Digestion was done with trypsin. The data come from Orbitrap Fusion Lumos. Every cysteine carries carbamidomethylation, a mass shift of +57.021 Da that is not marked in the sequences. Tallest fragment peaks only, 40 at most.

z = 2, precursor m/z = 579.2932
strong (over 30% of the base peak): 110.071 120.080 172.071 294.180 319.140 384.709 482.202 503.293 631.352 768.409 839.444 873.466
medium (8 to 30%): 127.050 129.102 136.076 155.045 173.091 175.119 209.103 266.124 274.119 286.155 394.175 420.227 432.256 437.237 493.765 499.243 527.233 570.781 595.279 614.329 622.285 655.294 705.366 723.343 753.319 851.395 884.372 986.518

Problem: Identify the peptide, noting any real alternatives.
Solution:
1. GNFAHQASVAR | 99%

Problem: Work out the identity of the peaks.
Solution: 110.071 imm H, 120.080 imm F, 155.045 b2-NH3+, 172.071 b2+, 175.119 y1+, 209.103 int(AH), 266.124 int(HQ), 319.140 b3+, 384.709 y7++, 420.227 y8++, 432.256 y4+, 493.765 y9++, 499.243 a5+, 503.293 y5+, 527.233 b5+, 570.781 prec-NH3++, 614.329 y6-NH3+, 631.352 y6+, 655.294 b6+, 768.409 y7+, 839.444 y8+, 986.518 y9+

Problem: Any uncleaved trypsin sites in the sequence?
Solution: None were missed.

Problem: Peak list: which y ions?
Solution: y1, y4, y5, y6, y7, y8 and y9.